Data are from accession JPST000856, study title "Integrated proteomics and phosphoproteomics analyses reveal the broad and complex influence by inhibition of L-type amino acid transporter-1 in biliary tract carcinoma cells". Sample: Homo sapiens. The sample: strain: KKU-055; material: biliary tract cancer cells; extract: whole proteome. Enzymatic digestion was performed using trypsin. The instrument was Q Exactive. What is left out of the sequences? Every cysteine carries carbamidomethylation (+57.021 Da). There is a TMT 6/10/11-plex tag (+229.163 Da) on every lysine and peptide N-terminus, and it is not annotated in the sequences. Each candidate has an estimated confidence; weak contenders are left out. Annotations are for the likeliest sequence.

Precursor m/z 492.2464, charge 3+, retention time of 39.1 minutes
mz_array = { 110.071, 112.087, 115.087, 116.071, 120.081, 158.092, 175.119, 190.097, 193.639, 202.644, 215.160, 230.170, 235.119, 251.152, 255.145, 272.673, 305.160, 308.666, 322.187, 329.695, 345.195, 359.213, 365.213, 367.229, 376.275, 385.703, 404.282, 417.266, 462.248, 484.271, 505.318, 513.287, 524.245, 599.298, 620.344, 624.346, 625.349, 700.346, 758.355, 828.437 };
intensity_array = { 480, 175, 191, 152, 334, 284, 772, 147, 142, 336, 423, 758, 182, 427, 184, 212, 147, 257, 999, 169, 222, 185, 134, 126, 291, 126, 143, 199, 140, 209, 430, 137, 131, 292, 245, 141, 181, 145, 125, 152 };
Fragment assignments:
y1 175.119
y2 322.187
y4 524.245
y6 758.355
b1 345.195
b2^2+ 251.152
b3^2+ 308.666
y1-17 158.092
y2-17 305.160
b2-17 484.271
b3-17 599.298
b4-17 700.346
int. PH 235.119
imm H 110.071
imm R-17 112.087
imm F 120.081
whole tag 230.170
Proposed peptides:
1) DRDTPHSDFR (confident, 99%)
Precursor error: +0.7 ppm | Intensity explained: 56% | Bond coverage: 7 of 9 | Protein: RNA-binding protein 6 (RBM6, P78332) | Protein's organism: Homo sapiens | Precursor neutral mass: 1473.717 Da